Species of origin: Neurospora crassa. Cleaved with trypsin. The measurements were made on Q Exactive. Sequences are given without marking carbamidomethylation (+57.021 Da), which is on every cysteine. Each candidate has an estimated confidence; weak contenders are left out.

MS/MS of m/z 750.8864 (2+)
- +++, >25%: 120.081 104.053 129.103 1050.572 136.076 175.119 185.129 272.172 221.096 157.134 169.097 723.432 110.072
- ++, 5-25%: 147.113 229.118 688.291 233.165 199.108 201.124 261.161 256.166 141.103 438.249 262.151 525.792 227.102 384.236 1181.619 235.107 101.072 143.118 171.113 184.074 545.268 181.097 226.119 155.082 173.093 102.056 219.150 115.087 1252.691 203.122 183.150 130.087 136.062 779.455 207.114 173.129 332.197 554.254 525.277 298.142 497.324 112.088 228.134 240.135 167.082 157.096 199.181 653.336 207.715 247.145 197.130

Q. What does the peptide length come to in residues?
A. A total of 15 residues.

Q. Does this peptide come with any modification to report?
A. None.

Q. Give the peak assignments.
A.
y2: 221.096
b2: 228.134
b3: 384.236
b4: 497.324
b8: 779.455
b11: 1050.572
b11²⁺: 525.792
b12: 1181.619
immonium M: 104.053
immonium R-NH3: 112.088

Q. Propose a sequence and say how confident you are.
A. LNRLPAGGVGDMVMA 0.99

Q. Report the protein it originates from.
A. 60S ribosomal protein L23 (NCU02905, Q7SHJ9), residues 48 to 62.

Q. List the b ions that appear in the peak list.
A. b2, b3, b4, b8, b11 and b12.

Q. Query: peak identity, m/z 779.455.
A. Ion b8 is the peak at m/z 779.455: the first 8 residues (LNRLPAGG), charge 1+.

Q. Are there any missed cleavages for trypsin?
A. 1, located after R3.